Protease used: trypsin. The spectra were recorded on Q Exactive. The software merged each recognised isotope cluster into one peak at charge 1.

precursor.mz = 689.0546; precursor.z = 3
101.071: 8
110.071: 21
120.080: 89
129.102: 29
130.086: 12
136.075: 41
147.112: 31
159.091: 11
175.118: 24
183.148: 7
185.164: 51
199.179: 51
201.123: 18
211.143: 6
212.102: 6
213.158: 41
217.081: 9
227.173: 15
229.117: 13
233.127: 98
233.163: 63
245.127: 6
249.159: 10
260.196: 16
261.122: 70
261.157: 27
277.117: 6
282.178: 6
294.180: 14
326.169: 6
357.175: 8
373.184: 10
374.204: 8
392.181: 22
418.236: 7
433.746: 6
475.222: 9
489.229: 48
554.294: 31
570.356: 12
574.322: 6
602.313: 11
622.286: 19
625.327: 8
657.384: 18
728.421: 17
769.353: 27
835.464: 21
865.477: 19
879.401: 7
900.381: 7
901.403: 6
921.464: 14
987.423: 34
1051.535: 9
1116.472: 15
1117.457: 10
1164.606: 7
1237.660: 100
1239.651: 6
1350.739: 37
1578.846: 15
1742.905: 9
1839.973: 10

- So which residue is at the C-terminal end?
  Residue: lysine (K).

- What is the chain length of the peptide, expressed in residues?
  18 residues.

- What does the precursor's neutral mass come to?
  It is 2064.142 Da, since (m/z − 1.00728) × 3 gives that value.

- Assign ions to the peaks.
  147.112 y1 +K
260.196 y2 +L
570.356 y5 +PNV
657.384 y6 +S
728.421 y7 +A
865.477 y8 +H
1237.660 y11 +PFQ
1350.739 y12 +I
1578.846 y14 +LD
227.173 b2 +LL
129.102 y1-H2O
130.086 y1-NH3
199.179 a2
326.169 internal-DIP
373.184 internal-PFQ
374.204 internal-LPY
392.181 internal-YLD
489.229 internal-PYLD
602.313 internal-PYLDI
101.071 imm Q
110.071 imm H
120.080 imm F
136.075 imm Y

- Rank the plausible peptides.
  1. LLPYLDIPFQHASPNVLK 0.98